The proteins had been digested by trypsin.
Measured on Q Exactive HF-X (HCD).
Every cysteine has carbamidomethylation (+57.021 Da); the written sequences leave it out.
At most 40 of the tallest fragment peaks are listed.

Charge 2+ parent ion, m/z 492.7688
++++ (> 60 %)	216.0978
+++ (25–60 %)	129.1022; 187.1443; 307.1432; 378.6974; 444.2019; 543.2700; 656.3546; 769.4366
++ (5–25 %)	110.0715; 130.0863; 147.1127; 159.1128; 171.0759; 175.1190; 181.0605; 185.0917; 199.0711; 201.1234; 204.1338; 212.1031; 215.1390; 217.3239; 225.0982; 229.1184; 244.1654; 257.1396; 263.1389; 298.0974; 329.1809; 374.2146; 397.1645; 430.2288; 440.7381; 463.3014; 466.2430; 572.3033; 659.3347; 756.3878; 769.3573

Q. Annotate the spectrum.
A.
y1+ 147.1127
y2+ 307.1432
y3+ 444.2019
y4+ 543.2700
y5+ 656.3546
y6+ 769.4366
b2+ 216.0978
b3+ 329.1809
y1-H2O+ 129.1022
y1-NH3+ 130.0863
y7-NH3++ 440.7381
b2-NH3+ 199.0711
int(HC) 298.0974
int(VHC) 397.1645
int(LLVH) 463.3014
Imm-H 110.0715

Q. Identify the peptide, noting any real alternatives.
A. SQLLVHCK
How sure: confident, 99%

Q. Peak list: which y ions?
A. y1, y2, y3, y4, y5 and y6.

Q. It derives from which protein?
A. Ubiquitin-protein ligase molybdopterin-converting factor (A0A0F7SIN1), residues 243 to 250.

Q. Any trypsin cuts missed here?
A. Missed cleavages: none.

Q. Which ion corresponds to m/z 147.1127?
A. m/z 147.1127 = y1+; the last residue (K), charge 1+.